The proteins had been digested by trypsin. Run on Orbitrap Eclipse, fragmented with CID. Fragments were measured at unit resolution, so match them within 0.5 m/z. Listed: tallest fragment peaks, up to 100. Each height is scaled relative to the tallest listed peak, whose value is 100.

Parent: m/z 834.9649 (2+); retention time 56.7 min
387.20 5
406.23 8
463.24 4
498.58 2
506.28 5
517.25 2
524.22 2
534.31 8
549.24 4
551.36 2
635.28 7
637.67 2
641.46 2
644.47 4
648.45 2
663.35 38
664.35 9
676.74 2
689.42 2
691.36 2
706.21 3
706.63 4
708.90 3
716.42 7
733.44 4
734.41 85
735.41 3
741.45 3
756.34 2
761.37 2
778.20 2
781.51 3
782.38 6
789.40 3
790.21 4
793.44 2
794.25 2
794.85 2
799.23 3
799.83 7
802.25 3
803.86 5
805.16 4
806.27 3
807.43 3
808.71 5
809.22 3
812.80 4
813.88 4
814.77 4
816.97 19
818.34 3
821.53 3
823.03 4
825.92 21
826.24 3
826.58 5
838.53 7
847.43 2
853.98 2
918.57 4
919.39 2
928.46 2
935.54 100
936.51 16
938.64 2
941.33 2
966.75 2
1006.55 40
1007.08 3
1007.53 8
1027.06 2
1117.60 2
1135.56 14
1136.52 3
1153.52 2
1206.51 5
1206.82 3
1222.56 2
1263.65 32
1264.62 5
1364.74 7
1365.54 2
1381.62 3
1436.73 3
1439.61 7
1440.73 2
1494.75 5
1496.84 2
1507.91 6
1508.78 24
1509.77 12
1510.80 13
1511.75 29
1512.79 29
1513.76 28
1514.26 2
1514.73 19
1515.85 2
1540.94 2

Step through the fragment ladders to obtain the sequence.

The uncharged mass of the precursor at m/z 834.9649 (2+) is 1667.915 Da.

y ions, from the C-terminus, starting at water plus a proton (19.018):
y? 387.20: +368.18 = an unread stretch
y? 644.47: +257.27 = maybe A + W, or C(+57.02) + P, or E + Q, or R + T; order not shown
y? 741.45: +96.98 = P
y? 838.53: +97.08 = P
y? 935.54: +97.01 = P
y? 1006.55: +71.01 = A
y? 1135.56: +129.01 = E
y? 1263.65: +128.09 = maybe Q, or A + G; order not shown
Last y ion to MH+: 405.27 = T with the terminal +304.21

Beginning at a proton (1.007), read the b ions from the N-terminus:
b1 406.23: +405.22 = T with the terminal +304.21
b2 463.24: +57.01 = G
b3 534.31: +71.07 = A
b4 663.35: +129.04 = E
b5 734.41: +71.06 = A
b7 928.46: +194.05 = maybe G + H, or P + P; order not shown
b? 1381.62: +453.16 = an unread stretch
b? 1494.75: +113.13 = L/I
Last b ion to MH+ minus water: 156.16 = R

Given the precursor mass, the b ion at 1381.62 and the y ion at 387.20 break bonds that are 98.89 apart: V

Reading, N- to C-terminus: (tmtpro)-TGAEAPPP{257.27}VLR (unresolved stretches are given as masses). Read L as L or I.

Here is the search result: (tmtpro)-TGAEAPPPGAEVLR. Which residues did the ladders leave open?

GAE accounts for the 257.27 gap (calc. 257.101).
The whole peptide comes to 1667.917 Da, against 1667.915 measured.

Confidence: 99%
Fragment ions: 387.20 y3 | 644.47 y6 | 741.45 y7 | 838.53 y8 | 935.54 y9 | 1006.55 y10 | 1135.56 y11 | 1263.65 y13 | 406.23 b1 | 463.24 b2 | 534.31 b3 | 663.35 b4 | 734.41 b5 | 928.46 b7 | 1381.62 b12 | 1494.75 b13 | 821.53 y8-NH3 | 918.57 y9-NH3 | 1117.60 y11-H2O | 716.42 b5-H2O | 506.28 a3 | 635.28 a4 | 825.92 p-H2O++ | 664.35 b4 isotope | 735.41 b5 isotope | 919.39 y9-NH3 isotope | 936.51 y9 isotope | 1136.52 y11 isotope